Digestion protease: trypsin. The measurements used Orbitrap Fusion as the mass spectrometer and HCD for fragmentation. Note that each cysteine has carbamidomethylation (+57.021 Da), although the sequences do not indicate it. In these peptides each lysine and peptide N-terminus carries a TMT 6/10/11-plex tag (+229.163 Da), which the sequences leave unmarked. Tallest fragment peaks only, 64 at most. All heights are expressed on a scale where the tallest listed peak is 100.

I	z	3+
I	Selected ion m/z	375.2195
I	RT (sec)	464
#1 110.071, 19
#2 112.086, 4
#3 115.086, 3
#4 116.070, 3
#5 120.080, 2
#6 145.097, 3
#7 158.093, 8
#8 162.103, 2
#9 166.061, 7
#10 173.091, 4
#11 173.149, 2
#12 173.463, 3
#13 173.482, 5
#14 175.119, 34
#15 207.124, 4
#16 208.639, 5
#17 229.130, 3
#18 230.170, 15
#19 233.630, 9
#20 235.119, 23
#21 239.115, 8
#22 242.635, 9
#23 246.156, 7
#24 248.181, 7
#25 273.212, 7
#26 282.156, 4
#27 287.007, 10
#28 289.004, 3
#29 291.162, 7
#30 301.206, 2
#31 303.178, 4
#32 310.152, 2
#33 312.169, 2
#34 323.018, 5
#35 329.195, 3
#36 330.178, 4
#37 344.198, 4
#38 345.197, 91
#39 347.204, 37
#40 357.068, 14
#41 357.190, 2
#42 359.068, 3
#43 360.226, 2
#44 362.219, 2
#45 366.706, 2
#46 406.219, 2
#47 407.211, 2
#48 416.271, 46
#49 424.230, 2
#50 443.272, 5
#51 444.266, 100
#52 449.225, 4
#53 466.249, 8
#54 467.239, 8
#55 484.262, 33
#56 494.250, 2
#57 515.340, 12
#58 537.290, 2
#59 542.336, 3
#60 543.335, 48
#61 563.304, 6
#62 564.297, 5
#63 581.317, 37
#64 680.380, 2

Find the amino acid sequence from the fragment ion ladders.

Precursor at m/z 375.2195 and 3+, hence neutral mass 1122.637 Da.

From the C-terminus, the y series, with water plus one proton (19.018) as its origin:
y1 175.119: +156.101 = R
y2 246.156: +71.037 = A
y3 347.204: +101.048 = T
y4 484.262: +137.058 = H
y5 581.317: +97.055 = P
y6 680.380: +99.063 = V
What is left from the last y ion to MH+: 443.26 = a gap that may be D + V, after taking off the terminal +229.16 (this step gives no order)

Take a proton (1.007) as the start and read the b series from the N-terminus:
b1 345.197: +344.190 = D with the terminal +229.16
b2 444.266: +99.069 = V
b3 543.335: +99.069 = V

The matched peptide is DVVPHTAR, calculated mass 1122.635 Da.

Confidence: 0.99
Annotated peaks:
| m/z | ion |
|---|---|
| 110.071 | immonium H |
| 112.086 | immonium R-NH3 |
| 145.097 | internal TA-CO |
| 158.093 | y1-NH3+ |
| 173.091 | internal TA |
| 175.119 | y1+ |
| 207.124 | internal PH-CO |
| 229.130 | y2-NH3+ |
| 230.170 | whole tag |
| 233.630 | y4-H2O++ |
| 235.119 | internal PH |
| 239.115 | internal HT |
| 242.635 | y4++ |
| 246.156 | y2+ |
| 282.156 | y5-H2O++ |
| 291.162 | y5++ |
| 310.152 | internal HTA |
| 329.195 | y3-H2O+ |
| 330.178 | y3-NH3+ |
| 345.197 | b1+ |
| 347.204 | y3+ |
| 416.271 | a2+ |
| 444.266 | b2+ |
| 466.249 | y4-H2O+ |
| 467.239 | y4-NH3+ |
| 484.262 | y4+ |
| 515.340 | a3+ |
| 543.335 | b3+ |
| 563.304 | y5-H2O+ |
| 581.317 | y5+ |
| 680.380 | y6+ |